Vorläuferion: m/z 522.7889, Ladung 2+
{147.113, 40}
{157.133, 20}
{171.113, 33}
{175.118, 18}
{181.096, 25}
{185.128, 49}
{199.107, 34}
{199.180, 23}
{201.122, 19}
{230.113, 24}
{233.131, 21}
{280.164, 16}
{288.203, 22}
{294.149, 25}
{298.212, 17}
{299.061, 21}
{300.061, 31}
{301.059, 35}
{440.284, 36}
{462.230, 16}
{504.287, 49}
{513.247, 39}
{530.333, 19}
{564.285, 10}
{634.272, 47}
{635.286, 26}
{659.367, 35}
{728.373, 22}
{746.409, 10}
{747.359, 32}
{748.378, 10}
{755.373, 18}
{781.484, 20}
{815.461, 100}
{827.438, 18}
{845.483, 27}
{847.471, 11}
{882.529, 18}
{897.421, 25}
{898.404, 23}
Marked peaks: 147.11: y1, 157.13: a2, 185.13: b2, 298.21: b3, 462.23: y5, 634.27: y7, 747.36: y8
Ranking:
#1 LALLGDNGSGK	very strong
Modifications: none | Calculated mass: 1043.5611 Da | Bonds covered: 5 of 10 | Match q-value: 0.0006

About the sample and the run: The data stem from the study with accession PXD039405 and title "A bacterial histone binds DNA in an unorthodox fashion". Sample conditions: organism: Bdellovibrio bacteriovorus; material: cells; extract: whole cell extract; method: Q Exactive, HCD, 120 min gradient. The digesting enzyme was trypsin. Fragmentation method: HCD.